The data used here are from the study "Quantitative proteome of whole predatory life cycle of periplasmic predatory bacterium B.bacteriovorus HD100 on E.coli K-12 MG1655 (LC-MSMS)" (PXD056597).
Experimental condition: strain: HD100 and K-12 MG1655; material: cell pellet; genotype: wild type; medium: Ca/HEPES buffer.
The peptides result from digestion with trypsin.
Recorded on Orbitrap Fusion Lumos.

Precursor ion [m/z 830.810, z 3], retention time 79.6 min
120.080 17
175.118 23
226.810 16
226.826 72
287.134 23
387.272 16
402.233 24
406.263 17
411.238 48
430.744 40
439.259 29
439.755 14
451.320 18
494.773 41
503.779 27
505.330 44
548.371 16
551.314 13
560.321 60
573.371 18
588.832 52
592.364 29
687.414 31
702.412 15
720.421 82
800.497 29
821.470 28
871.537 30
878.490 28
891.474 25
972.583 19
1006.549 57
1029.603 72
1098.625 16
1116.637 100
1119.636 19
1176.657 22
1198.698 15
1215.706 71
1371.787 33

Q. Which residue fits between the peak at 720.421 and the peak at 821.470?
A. The spacing of 101.049 matches threonine (T), whose residue mass is 101.048.

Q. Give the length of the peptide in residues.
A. Residue count: 22.

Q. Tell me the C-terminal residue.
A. Residue: arginine (R).

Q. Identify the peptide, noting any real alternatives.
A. [TMTpro]-TVSQTGQLGVVSGTAINSVLVR
Confidence: 0.99

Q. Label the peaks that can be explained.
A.
| m/z | ion |
|---|---|
| 175.118 | y1 |
| 287.134 | int(QTG) |
| 387.272 | y3 |
| 406.263 | b1 |
| 505.330 | b2 |
| 573.371 | y5 |
| 592.364 | b3 |
| 687.414 | y6 |
| 702.412 | b4-H2O |
| 720.421 | b4 |
| 800.497 | y7 |
| 821.470 | b5 |
| 871.537 | y8 |
| 878.490 | b6 |
| 972.583 | y9 |
| 1006.549 | b7 |
| 1029.603 | y10 |
| 1098.625 | y11-H2O |
| 1116.637 | y11 |
| 1119.636 | b8 |
| 1176.657 | b9 |
| 1215.706 | y12 |
| 1371.787 | y14 |